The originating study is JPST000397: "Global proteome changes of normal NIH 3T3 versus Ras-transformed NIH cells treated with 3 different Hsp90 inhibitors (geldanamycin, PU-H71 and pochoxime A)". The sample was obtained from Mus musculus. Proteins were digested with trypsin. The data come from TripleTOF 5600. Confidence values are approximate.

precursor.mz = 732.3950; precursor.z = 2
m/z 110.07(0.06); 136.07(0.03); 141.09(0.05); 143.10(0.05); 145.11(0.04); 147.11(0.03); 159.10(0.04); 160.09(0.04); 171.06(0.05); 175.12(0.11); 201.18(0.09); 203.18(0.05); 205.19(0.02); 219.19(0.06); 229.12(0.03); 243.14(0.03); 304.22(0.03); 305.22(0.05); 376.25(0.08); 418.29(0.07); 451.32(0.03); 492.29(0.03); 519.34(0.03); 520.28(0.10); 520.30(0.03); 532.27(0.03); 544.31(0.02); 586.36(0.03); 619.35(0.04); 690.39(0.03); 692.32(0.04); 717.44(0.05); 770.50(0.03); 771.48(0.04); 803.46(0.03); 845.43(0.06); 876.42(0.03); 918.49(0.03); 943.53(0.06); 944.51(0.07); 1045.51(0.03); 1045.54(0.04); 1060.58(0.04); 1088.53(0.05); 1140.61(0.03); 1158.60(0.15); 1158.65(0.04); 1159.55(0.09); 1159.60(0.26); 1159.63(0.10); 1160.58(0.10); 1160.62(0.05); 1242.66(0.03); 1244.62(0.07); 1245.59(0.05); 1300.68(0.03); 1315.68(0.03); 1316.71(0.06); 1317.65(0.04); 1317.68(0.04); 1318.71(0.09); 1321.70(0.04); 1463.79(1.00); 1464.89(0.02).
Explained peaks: y1 +R at 175.12 | y8 at 876.42 | b1 +(+304.21)-A at 376.25 | b4 +LVE at 717.44 | precursor at 1463.79
Sequence: (+304.21)-ALVEAAEEATR
Estimated probability: 90%
Monoisotopic mass: 1462.7934 Da
Precursor mass error: -12.3 ppm
Explained intensity: 30%
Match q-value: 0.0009
Protein: E3 ubiquitin-protein ligase TRIM56 (Trim56, Q80VI1)
Protein positions: 279-289
Organism: Mus musculus
Order taken from the database: L2-V3, A5-T10